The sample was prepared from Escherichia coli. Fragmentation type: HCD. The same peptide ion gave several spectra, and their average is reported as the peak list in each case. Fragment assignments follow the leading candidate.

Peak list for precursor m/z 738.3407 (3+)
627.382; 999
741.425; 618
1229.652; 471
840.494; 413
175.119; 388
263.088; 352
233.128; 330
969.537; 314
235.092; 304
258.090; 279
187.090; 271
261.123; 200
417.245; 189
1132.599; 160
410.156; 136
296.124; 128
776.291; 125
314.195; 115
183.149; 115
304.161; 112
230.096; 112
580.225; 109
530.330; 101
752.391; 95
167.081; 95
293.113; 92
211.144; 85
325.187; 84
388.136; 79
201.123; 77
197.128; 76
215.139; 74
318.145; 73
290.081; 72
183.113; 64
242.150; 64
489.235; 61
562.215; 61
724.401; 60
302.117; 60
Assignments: 175.119 [y1]; 304.161 [y2]; 417.245 [y3]; 530.330 [y4]; 627.382 [y5]; 314.195 [y5++]; 741.425 [y6]; 840.494 [y7]; 969.537 [y8]; 1132.599 [y9]; 1229.652 [y10]; 263.088 [b2]; 410.156 [b3]; 724.401 [y6-NH3]; 580.225 [b5-H2O]; 235.092 [a2]; 183.149 [int PI-CO]; 211.144 [int PI]; 230.096 [int PC[Carbamidomethyl]-CO]; 233.128 [int PY-CO]; 258.090 [int PC[Carbamidomethyl]]; 261.123 [int PY]; 290.081 [int C[Carbamidomethyl]E]; 293.113 [int YE]; 325.187 [int NPI]; 489.235 [int PYEV]; 776.291 [int PC[Carbamidomethyl]EPYE]
Proposed sequence: MMFSTPC[Carbamidomethyl]EPYEVNPILER
Assignment confidence: almost certain, 99%
Next best: none in contention
Modified residues: carbamidomethylation on C7 | Calculated mass: 2212.0003 Da | Intensity explained: 84% | Cleavages seen: 12 of 17